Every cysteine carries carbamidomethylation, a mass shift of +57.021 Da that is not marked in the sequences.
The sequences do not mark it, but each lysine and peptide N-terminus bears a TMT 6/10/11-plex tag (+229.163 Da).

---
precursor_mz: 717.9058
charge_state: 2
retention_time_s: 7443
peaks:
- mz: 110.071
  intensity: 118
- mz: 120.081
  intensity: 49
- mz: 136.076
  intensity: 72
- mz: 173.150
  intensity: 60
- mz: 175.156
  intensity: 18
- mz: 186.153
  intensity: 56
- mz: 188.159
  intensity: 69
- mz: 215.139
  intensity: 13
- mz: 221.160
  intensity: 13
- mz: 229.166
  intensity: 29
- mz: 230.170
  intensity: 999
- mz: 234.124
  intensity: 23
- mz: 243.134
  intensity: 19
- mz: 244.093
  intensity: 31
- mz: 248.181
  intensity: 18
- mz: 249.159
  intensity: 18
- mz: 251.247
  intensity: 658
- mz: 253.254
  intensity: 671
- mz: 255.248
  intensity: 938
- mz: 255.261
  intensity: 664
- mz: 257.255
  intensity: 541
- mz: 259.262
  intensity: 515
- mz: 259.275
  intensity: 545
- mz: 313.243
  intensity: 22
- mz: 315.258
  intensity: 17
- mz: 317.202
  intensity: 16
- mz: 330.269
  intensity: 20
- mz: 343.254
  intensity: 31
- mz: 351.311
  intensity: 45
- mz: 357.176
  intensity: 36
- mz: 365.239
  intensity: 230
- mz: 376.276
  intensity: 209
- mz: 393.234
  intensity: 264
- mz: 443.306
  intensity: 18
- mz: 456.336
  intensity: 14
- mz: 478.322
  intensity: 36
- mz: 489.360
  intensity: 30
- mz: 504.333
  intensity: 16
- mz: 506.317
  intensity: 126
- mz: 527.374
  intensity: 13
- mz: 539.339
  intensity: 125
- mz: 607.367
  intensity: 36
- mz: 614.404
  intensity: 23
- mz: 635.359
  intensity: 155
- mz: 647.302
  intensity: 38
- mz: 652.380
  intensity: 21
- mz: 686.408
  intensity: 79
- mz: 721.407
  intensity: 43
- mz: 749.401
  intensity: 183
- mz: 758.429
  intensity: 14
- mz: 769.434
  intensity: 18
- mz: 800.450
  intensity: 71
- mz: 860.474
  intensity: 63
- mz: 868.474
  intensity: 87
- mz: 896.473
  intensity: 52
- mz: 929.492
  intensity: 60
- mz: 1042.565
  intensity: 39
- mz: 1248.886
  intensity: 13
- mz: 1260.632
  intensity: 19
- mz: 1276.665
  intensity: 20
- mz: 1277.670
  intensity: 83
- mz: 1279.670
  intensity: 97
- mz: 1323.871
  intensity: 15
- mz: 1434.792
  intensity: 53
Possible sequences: {"YLENFYK": "near certain, 99%"}
PTMs: only the fixed ones | Theoretical neutral mass: 1433.7960 Da | Backbone bonds with an ion: 6 of 6 | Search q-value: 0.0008 | Protein: CD109 antigen (MGAL_10B063223, A0A8B6BTN2) | Organism: Mytilus galloprovincialis | Precursor neutral mass: 1433.797 Da | Order not fixed by the main ion series: none
Fragment assignments: 120.081: F immonium; 136.076: Y immonium; 230.170: whole tag; 357.176: internal-LEN; 365.239: a1; 376.276: y1; 393.234: b1; 478.322: a2; 506.317: b2; 539.339: y2; 607.367: a3; 635.359: b3; 686.408: y3; 721.407: a4; 749.401: b4; 800.450: y4; 868.474: a5; 896.473: b5; 929.492: y5

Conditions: Species of origin: Mytilus galloprovincialis. Sample details: material: oocytes; multiplexed conditions: seawater control, DMSO 1.5 M, ethylene glycol 1.5 M, each cryoprotectant with flash freezing or monitored slow freezing; fraction: 5. Digestion of the proteins employed trypsin. Spectra were acquired on LTQ Orbitrap Elite.